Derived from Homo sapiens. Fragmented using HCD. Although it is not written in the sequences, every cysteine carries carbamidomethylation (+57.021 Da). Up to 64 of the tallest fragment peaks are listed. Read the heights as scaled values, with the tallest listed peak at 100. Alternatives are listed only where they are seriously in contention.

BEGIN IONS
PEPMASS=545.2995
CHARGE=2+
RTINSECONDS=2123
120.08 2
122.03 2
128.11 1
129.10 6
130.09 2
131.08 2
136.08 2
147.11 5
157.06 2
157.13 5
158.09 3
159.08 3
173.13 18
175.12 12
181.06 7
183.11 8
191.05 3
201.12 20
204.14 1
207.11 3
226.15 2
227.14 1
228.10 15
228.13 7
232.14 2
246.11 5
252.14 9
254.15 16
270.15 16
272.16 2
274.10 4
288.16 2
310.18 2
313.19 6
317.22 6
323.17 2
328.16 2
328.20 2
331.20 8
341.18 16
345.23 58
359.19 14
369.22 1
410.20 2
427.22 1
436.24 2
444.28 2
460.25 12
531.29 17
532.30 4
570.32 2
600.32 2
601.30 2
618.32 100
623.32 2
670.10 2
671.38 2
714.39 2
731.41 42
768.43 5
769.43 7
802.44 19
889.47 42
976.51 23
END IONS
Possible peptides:
1. ISSAISADLGR 0.99
Mass error: +1.7 ppm; Matched intensity: 82%; Backbone bonds with an ion: 10 of 10; Source protein: Sugar phosphate exchanger 3 (SLC37A3, Q8NCC5); Position in protein: 402-412; Protein's organism: Homo sapiens; Order not shown by the fragments: none
Labelled peaks:
mz,ion
175.12,y1
232.14,y2
345.23,y3
460.25,y4
531.29,y5
618.32,y6
731.41,y7
802.44,y8
889.47,y9
976.51,y10
201.12,b2
288.16,b3
359.19,b4
158.09,y1-NH3
328.20,y3-NH3
600.32,y6-H2O
601.30,y6-NH3
714.39,y7-NH3
436.24,y9-H2O++
183.11,b2-H2O
270.15,b3-H2O
341.18,b4-H2O
173.13,a2
331.20,a4
131.08,internal SA-CO
159.08,internal SA
228.10,internal SSA-H2O
246.11,internal SSA
254.15,internal SAI-H2O
272.16,internal SAI
274.10,internal SAD